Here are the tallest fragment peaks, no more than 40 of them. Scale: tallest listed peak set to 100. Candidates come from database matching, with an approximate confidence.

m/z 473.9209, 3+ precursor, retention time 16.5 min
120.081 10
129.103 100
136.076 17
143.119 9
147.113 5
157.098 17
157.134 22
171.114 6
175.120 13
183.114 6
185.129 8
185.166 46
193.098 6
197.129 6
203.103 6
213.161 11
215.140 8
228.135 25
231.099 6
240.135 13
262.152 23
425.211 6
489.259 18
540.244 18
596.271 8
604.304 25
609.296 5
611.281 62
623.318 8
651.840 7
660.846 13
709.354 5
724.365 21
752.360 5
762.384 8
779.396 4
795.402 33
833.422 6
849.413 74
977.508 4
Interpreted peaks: 175.120 is y1 | 623.318 is y5 | 752.360 is y6 | 849.413 is y7 | 425.211 is y7^2 | 977.508 is y8 | 489.259 is y8^2 | 604.304 is y10^2 | 660.846 is y11^2 | 213.161 is b2 | 651.840 is y11-H2O^2 | 185.166 is a2 | 136.076 is immonium Y
Sequences that fit:
* VLTEKPEGYVER - 99%
Molecular formula: C63H102N16O21
Monoisotopic mass: 1418.7405 Da
Matched intensity: 36%
Bond coverage: 7 of 11
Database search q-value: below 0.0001

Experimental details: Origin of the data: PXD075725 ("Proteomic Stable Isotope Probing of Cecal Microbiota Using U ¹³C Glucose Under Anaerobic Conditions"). Conditions of this sample: organism: mouse cecal microbiota; treatment: 100% U-13C glucose labelling; medium: deoxygenated M9 medium with 0.3 g/L sodium thioglycolate; setting: anaerobic incubation. The digest was prepared with trypsin. Fragmentation was carried out by HCD, with Orbitrap Fusion Lumos as the instrument.